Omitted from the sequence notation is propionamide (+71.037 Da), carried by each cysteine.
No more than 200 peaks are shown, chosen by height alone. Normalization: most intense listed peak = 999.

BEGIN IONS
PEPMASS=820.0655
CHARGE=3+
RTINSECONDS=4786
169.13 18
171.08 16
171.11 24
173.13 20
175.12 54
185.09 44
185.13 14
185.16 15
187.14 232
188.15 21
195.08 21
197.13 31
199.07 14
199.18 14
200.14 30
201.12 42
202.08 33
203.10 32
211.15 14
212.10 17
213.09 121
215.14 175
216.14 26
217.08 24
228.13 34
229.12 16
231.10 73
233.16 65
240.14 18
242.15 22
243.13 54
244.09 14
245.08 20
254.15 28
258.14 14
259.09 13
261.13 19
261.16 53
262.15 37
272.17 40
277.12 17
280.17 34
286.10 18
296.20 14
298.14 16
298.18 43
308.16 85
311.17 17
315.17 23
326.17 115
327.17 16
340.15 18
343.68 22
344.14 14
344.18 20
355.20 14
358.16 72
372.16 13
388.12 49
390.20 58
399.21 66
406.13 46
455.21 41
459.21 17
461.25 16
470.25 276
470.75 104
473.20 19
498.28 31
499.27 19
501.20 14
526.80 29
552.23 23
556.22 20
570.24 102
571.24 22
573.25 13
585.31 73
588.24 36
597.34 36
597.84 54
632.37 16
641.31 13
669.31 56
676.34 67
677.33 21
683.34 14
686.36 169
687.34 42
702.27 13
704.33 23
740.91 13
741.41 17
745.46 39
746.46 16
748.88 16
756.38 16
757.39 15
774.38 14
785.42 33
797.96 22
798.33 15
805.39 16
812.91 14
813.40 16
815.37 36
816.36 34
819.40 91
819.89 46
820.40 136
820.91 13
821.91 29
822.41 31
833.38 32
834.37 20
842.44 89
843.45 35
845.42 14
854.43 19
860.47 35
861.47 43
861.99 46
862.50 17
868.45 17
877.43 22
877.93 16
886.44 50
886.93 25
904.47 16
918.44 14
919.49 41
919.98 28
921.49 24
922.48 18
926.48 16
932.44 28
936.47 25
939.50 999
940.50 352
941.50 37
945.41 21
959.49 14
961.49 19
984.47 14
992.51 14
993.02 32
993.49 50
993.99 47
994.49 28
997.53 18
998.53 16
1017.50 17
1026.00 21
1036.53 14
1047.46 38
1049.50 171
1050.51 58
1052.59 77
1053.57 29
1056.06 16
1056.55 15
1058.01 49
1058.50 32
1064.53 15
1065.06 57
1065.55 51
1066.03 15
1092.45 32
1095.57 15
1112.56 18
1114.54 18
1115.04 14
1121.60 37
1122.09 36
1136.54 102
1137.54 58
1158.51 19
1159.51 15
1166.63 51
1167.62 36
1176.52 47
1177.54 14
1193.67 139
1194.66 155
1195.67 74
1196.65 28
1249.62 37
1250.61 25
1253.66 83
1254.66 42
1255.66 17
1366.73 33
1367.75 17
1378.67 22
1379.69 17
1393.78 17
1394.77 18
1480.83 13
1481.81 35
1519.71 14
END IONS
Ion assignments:
mz,ion
939.50,y9
940.50,y9 iso1
470.25,y9^2
187.14,internal TI-CO
215.14,internal TI
1049.50,y19-NH3^2
686.36,y6
213.09,b2-H2O
326.17,b3-H2O
470.75,y9^2 iso1
570.24,b5-H2O
842.44,y8
1253.66,y12
1052.59,y10
231.10,b2
585.31,y5
358.16,internal IED
399.21,y3
669.31,b6-H2O
243.13,internal IE
175.12,y1
1166.63,y11
886.44,y16^2
993.49,y18^2
388.12,internal EEM(ox)-H2O
1058.01,y19^2
993.99,y18^2 iso1
406.13,internal EEM(ox)
1254.66,y12 iso1
201.12,internal LS
455.21,b4-H2O
262.15,y2
941.50,y9 iso2
588.24,b5
843.45,y8 iso1
816.36,b7
228.13,internal NL
202.08,internal SN
1366.73,y13
785.42,y7
1092.45,b9
203.10,a2
1058.50,y19^2 iso1
197.13,internal TI-H2O
822.41,y15^2 iso1
498.28,y4
200.14,internal NL-CO
821.91,y15^2
526.80,y10^2
254.15,internal PGV
994.49,y18^2 iso2
216.14,internal TI iso1
921.49,y9-H2O
217.08,internal ED-CO
315.17,internal LSN
571.24,b5-H2O iso1
343.68,y6^2
877.43,y16-H2O^2
945.41,b8
188.15,internal TI-CO iso1
344.18,internal TIE
173.13,internal LS-CO
245.08,internal ED
261.13,internal M(ox)L
854.43,y16-CH4SO^2
961.49,y18-CH4SO^2
340.15,internal IED-H2O
240.14,internal GVT-H2O
922.48,y9-NH3
1114.54,y20^2
459.21,internal TIED
1367.75,y13 iso1
1255.66,y12 iso2
229.12,internal VE
813.40,y15-NH3^2
748.88,y14-NH3^2
461.25,y9-H2O^2
757.39,y14^2
984.47,y18-H2O^2
1115.04,y20^2 iso1
211.15,internal LP
355.20,internal PGVT
258.14,internal GVT
1519.71,b13
812.91,y15-H2O^2
259.09,internal EE
Sequence: ETIEDVEEM(ox)LSNLPGVTSVHSR [near certain, 99%]
Mods: oxidation on M9; Monoisotopic mass: 2457.1693 Da; Mass error: +2.2 ppm; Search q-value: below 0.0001; From protein: 26S proteasome non-ATPase regulatory subunit 13 (PSMD13, Q5E964); Residues: 133-154; Organism: Bos taurus; Observed mass: 2457.175 Da

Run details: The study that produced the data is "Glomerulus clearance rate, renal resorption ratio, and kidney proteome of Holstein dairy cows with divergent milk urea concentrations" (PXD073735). Organism: Bos taurus. The sample: strain: German Holstein; material: kidney cortex and medulla; medium: total mixed ration, 15% crude protein. Protein digestion was performed with trypsin. For these measurements the instrument was Q Exactive HF.